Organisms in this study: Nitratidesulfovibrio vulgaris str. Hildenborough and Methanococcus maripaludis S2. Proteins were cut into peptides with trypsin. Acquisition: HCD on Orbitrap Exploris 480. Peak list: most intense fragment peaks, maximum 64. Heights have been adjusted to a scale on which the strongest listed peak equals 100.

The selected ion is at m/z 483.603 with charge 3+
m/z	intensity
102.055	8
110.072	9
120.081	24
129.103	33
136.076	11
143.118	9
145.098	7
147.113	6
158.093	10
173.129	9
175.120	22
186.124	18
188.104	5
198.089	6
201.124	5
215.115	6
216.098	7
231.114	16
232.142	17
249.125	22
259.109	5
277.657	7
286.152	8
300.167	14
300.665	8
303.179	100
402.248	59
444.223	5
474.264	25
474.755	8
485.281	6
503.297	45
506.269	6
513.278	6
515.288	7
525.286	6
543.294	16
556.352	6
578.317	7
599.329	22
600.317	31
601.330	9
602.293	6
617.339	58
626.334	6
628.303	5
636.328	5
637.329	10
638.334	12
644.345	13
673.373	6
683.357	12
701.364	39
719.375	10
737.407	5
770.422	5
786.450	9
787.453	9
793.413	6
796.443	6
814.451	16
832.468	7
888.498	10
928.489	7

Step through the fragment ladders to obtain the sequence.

The neutral mass of the precursor (m/z 483.603, 3+) is 1447.787 Da.

The y series is read from the C-terminus and starts from water plus a proton (19.018):
y1 175.120: +156.102 = R
y2 232.142: +57.022 = G
y3 303.179: +71.037 = A
y4 402.248: +99.069 = V
y5 503.297: +101.049 = T
y6 617.339: +114.042 = N
y8 787.453: +170.114 = a gap that could be A + V, or G + L/I
y9 888.498: +101.045 = T
Gap from the last y ion to MH+: 560.30 = an unread stretch

b series, N-terminal end first, starting from the mass of a proton (1.007):
b? 719.375: +718.368 = an unread stretch
b? 832.468: +113.093 = L/I

Joining the ladders at b 719.375 and y 787.453: 57.03 = G

So far the sequence reads <gap 560.30>TGLNTVAGR, with masses in place of the unread parts. L stands for leucine or isoleucine, which have the same mass.

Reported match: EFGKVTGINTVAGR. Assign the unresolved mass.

560.30: EFGKV, 560.296 by calculation
The peptide's calculated mass is 1447.778 Da.

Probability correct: 0.99
Peak labels: 303.179 y(3) | 402.248 y(4) | 617.339 y(6) | 503.297 y(5) | 701.364 b(7)-H2O | 600.317 y(6)-NH3 | 120.081 Imm-F | 599.329 y(6)-H2O | 175.120 y(1) | 249.125 a(2) | 186.124 int(GK) | 232.142 y(2) | 814.451 b(8)-H2O | 543.294 b(5)-H2O | 300.167 y(6)-H2O^2 | 644.345 b(6)-H2O | 888.498 y(9) | 719.375 b(7) | 158.093 y(1)-NH3 | 787.453 y(8) | 173.129 int(VT-CO) | 286.152 y(3)-NH3 | 102.055 a(1) | 216.098 int(NT) | 928.489 b(9)-H2O | 832.468 b(8) | 198.089 int(NT-H2O) | 485.281 y(5)-H2O | 215.115 y(2)-NH3 | 444.223 b(4)-H2O | 188.104 int(NT-CO) | 259.109 b(2)-H2O | 201.124 int(VT) | 770.422 y(8)-NH3